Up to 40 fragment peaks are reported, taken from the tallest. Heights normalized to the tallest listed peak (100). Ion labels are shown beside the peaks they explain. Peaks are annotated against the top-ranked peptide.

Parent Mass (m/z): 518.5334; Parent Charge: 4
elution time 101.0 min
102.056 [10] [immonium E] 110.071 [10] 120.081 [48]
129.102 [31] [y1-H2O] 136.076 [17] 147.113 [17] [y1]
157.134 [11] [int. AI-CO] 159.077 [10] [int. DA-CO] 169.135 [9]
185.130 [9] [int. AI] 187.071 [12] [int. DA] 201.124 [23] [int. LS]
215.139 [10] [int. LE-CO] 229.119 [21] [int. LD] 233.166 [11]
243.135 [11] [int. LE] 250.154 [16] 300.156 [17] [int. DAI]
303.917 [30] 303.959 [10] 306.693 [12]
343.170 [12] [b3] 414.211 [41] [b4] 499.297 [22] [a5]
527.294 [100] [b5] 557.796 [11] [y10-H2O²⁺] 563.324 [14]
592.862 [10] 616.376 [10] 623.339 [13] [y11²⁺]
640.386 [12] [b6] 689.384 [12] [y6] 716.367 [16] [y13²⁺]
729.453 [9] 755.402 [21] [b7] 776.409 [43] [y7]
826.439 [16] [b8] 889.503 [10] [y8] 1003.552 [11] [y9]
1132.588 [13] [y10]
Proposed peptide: ARDAILDALENLSGDELKK [firm, 99%]
Modified residues: none
Share of listed intensity explained: 72%
Cleavages seen: 12 of 18
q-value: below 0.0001
Organism: Mus musculus
Neutral mass: 2070.104 Da
Order taken from the database: A1-D3, G14-K18

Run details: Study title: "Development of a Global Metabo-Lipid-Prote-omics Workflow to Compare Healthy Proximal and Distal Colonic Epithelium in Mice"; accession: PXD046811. Sample organism: Mus musculus. The sample was digested using trypsin. Spectra were acquired by HCD fragmentation; the instrument was Q Exactive HF-X.